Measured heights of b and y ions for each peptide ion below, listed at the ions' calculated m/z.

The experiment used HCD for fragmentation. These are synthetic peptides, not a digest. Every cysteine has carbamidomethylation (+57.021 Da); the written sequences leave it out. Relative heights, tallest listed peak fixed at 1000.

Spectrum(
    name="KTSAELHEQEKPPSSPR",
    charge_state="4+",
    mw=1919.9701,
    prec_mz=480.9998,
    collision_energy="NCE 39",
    peakList=[(175.119,60,"y1"),(230.150,20,"b2"),(272.148,140,"y5++"),(272.172,40,"y2"),(320.674,430,"y6++"),(342.173,30,"b9+++"),(359.204,60,"y3"),(384.206,20,"b7++"),(384.722,20,"y7++"),(431.218,30,"y11+++"),(446.236,210,"y4"),(448.727,30,"b8++"),(512.757,10,"b9++"),(513.272,30,"y9++"),(517.262,30,"b5"),(543.289,1000,"y5"),(564.616,20,"y15+++"),(577.278,20,"b10++"),(577.794,50,"y10++"),(598.299,10,"y16+++"),(630.346,40,"b6"),(640.341,890,"y6"),(646.323,100,"y11++"),(702.865,40,"y12++"),(767.386,40,"y13++"),(768.436,50,"y7"),(802.905,30,"y14++"),(846.421,20,"y15++"),(897.479,50,"y8"),(1025.537,70,"y9"),(1153.548,20,"b10"),(1154.580,60,"y10")]
)

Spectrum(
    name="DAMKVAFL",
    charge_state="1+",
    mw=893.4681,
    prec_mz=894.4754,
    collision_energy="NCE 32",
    peakList=[(187.071,130,"b2"),(279.170,60,"y2"),(318.112,290,"b3"),(446.207,280,"b4"),(545.275,1000,"b5"),(616.312,610,"b6"),(708.411,40,"y6"),(763.381,170,"b7"),(779.448,10,"y7")]
)

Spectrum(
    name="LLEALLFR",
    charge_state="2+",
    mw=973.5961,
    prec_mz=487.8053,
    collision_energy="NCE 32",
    peakList=[(175.119,60,"y1"),(227.175,230,"b2"),(322.187,90,"y2"),(356.218,30,"b3"),(427.255,30,"b4"),(435.271,100,"y3"),(548.355,110,"y4"),(619.393,330,"y5"),(748.435,1000,"y6"),(861.519,220,"y7")]
)

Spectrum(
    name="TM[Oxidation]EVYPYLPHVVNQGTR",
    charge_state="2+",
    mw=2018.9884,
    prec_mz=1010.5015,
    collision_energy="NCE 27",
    peakList=[(175.119,42,"y1"),(249.090,146,"b2"),(378.133,271,"b3"),(477.201,458,"b4"),(504.273,42,"y9++"),(575.290,83,"y5"),(640.265,167,"b5"),(642.346,83,"y11++"),(674.358,104,"y6"),(690.873,250,"y12++"),(772.404,208,"y13++"),(773.426,83,"y7"),(821.939,42,"y14++"),(886.460,42,"y15++"),(900.381,42,"b7"),(1007.538,896,"y9"),(1013.465,146,"b8"),(1120.622,125,"y10"),(1283.686,62,"y11"),(1380.738,1000,"y12"),(1543.802,250,"y13")]
)

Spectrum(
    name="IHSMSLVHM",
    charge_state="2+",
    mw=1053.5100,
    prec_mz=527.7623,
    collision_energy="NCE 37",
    peakList=[(150.058,20,"y1"),(251.150,600,"b2"),(287.117,1000,"y2"),(338.182,90,"b3"),(386.186,100,"y3"),(469.223,10,"b4"),(471.220,150,"y8++"),(499.270,20,"y4"),(556.255,140,"b5"),(586.302,50,"y5"),(669.339,60,"b6"),(717.342,40,"y6"),(768.407,30,"b7"),(804.374,140,"y7")]
)

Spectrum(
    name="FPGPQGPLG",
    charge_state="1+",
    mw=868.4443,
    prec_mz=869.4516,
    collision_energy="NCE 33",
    peakList=[(189.123,20,"y2"),(245.128,100,"b2"),(286.176,300,"y3"),(302.150,80,"b3"),(343.198,290,"y4"),(399.203,60,"b4"),(471.256,60,"y5"),(527.261,280,"b5"),(568.309,660,"y6"),(584.283,290,"b6"),(625.330,540,"y7"),(681.336,30,"b7"),(722.383,1000,"y8"),(794.420,150,"b8")]
)

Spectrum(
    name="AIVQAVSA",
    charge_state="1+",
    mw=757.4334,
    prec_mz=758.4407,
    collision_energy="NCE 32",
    peakList=[(177.087,167,"y2"),(185.128,536,"b2"),(276.155,60,"y3"),(284.197,393,"b3"),(412.255,417,"b4"),(475.251,60,"y5"),(483.293,1000,"b5"),(582.361,131,"b6")]
)

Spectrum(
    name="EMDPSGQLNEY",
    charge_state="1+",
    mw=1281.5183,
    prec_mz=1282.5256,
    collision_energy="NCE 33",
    peakList=[(311.124,50,"y2"),(376.117,190,"b3"),(425.167,90,"y3"),(538.251,70,"y4"),(560.202,80,"b5"),(617.224,230,"b6"),(745.282,1000,"b7"),(858.366,570,"b8"),(907.416,520,"y8"),(972.409,60,"b9"),(1101.452,70,"b10")]
)

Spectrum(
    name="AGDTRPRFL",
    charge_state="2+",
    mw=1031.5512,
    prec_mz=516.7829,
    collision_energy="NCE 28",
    peakList=[(129.066,10,"b2"),(132.102,10,"y1"),(244.093,10,"b3"),(279.170,10,"y2"),(377.701,50,"b7++"),(395.240,1000,"y6++"),(451.236,20,"b8++"),(452.754,20,"y7++"),(501.242,40,"b5"),(532.324,100,"y4")]
)